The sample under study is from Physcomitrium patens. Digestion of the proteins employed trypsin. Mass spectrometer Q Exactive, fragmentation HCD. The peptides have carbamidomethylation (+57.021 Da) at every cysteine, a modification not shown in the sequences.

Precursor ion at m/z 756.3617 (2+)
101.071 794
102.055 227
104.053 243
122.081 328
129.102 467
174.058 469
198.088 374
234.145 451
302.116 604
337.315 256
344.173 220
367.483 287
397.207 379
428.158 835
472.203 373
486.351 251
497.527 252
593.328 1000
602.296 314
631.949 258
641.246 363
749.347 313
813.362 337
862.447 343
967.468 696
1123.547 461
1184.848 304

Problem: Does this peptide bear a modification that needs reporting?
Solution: Yes (acetylation on the N-terminus).

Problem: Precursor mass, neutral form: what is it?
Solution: 1510.709 Da, where the mass equals 2 times (m/z − 1.00728).

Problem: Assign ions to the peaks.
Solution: 234.145 (y2); 397.207 (y3); 593.328 (y5); 967.468 (y9); 174.058 (b1); 302.116 (b2); 129.102 (y1-H2O); 428.158 (b4-H2O); 101.071 (imm Q); 104.053 (imm M)

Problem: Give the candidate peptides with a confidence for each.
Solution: [Acetyl]-MQSGVDTSAPVYSK
Conf.: very likely

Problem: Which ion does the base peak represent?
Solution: m/z 593.328 represents y5, namely the last 5 residues (PVYSK), charge 1+.

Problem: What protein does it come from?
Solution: alanine transaminase (LOC112287353, A0A2K1JYI1), residues 1 to 14.

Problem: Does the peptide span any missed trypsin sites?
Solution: No.